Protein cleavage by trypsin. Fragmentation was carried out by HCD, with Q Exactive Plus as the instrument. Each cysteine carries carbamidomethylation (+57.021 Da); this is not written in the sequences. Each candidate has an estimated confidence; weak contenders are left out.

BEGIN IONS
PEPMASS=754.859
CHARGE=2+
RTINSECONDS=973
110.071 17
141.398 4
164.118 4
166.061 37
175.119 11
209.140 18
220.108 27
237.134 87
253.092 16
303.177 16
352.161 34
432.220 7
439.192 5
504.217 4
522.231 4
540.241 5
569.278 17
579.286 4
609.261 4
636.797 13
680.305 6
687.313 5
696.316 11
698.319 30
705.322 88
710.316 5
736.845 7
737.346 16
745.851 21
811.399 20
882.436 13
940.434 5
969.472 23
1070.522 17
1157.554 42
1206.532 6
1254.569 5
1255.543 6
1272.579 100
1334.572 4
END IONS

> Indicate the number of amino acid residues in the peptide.
Residues: 13.

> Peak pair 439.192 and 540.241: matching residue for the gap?
The two peaks differ by 101.049; this matches threonine (T), residue mass 101.048.

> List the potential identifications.
  VHDSTSAIEHEQR (99%)

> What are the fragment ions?
110.071 H immonium | 175.119 y1 | 209.140 a2 | 237.134 b2 | 253.092 internal-HD | 303.177 y2 | 352.161 b3 | 432.220 y3 | 439.192 b4 | 522.231 b5-H2O | 540.241 b5 | 569.278 y4 | 579.286 y10++ | 609.261 b6-H2O | 636.797 y11++ | 680.305 b7-H2O | 696.316 y12-H2O++ | 705.322 y12++ | 745.851 p-H2O++ | 811.399 b8 | 882.436 y7 | 940.434 b9 | 969.472 y8 | 1070.522 y9 | 1157.554 y10 | 1206.532 b11 | 1254.569 y11-H2O | 1255.543 y11-NH3 | 1272.579 y11